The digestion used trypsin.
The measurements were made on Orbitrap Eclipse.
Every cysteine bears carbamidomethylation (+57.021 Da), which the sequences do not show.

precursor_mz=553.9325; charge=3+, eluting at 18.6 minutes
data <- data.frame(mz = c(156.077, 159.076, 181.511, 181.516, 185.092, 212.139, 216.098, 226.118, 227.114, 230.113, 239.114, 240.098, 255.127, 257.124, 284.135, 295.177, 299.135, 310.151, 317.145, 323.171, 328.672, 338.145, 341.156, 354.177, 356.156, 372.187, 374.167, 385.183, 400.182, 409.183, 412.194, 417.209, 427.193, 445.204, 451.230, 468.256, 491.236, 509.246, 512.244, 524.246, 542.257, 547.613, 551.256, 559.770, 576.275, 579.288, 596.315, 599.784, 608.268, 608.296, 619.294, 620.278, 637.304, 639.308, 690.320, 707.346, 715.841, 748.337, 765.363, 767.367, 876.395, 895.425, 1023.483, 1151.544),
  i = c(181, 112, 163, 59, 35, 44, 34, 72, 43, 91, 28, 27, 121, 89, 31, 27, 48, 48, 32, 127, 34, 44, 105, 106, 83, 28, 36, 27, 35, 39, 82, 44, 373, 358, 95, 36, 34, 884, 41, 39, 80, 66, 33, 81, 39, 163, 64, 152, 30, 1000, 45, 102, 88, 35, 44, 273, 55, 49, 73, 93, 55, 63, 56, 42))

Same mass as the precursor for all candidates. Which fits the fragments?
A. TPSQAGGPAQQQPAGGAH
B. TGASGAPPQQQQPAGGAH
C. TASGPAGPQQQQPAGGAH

B

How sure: almost certain
Marked peaks: 156.077 -> y1, 227.114 -> y2, 284.135 -> y3, 341.156 -> y4, 412.194 -> y5, 509.246 -> y6, 255.127 -> y6^2, 637.304 -> y7, 765.363 -> y8, 559.770 -> y11^2, 608.296 -> y12^2, 715.841 -> y15^2, 159.076 -> b2, 230.113 -> b3, 317.145 -> b4, 374.167 -> b5, 445.204 -> b6, 542.257 -> b7, 639.308 -> b8, 767.367 -> b9, 895.425 -> b10, 1023.483 -> b11, 1151.544 -> b12, 620.278 -> y7-17, 748.337 -> y8-17, 876.395 -> y9-17, 551.256 -> y11-17^2, 599.784 -> y12-17^2, 299.135 -> b4-18, 356.156 -> b5-18, 427.193 -> b6-18, 524.246 -> b7-18, 417.209 -> a6, 216.098 -> internal GAS, 226.118 -> internal PQ, 257.124 -> internal QQ, 323.171 -> internal PPQ, 354.177 -> internal PQQ, 385.183 -> internal QQQ, 451.230 -> internal PPQQ, 579.288 -> internal PPQQQ, 707.346 -> internal PPQQQQ